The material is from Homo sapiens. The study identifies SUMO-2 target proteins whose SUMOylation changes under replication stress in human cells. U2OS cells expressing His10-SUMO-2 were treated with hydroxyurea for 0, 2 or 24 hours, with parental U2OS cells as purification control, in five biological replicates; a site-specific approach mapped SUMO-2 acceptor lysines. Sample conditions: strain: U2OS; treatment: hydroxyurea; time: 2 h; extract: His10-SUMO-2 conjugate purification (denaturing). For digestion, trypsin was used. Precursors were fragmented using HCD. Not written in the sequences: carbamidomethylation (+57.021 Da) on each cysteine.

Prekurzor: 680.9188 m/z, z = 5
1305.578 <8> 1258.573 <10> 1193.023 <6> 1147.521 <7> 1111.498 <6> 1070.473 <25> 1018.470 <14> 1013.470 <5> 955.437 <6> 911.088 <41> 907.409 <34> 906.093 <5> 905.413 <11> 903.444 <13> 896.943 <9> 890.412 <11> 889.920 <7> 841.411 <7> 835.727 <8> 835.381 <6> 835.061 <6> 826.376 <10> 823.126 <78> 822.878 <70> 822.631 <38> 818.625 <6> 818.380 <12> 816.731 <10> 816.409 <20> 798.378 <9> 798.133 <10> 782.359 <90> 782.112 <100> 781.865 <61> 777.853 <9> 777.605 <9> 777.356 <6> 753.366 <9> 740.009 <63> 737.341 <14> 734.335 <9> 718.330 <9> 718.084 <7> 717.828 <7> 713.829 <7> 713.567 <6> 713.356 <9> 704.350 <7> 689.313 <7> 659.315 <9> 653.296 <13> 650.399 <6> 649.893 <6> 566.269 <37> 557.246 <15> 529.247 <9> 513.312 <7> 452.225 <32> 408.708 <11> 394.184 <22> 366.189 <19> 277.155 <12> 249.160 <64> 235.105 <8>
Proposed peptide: IYGAQHPMGLDVREDASSPAGTEDSHLNGYGR - good
PTMs: none
Elemental formula: C143H218N44O51S
Bonds covered: 13 of 31
Protein: Zinc finger protein basonuclin-2 (BNC2, Q6ZN30)
Protein's organism: Homo sapiens
Neutral mass: 3399.558 Da
Residues the ladder does not order: I1-Y2, G3-H6, P7-M8, L10-D11, V12-S18, P19-A20, G21-T22, H26-L27, G29-R32
Fragment matches:
y4 452.225
y5 566.269
y7 816.409
y7++ 408.708
y8 903.444
y9 1018.470
y10 1147.521
y12 1305.578
y12++ 653.296
y14++ 737.341
y21+++ 740.009
y24+++ 835.061
y26+++ 911.088
b2 277.155
b9 955.437
a2 249.160
int(GAQH) 394.184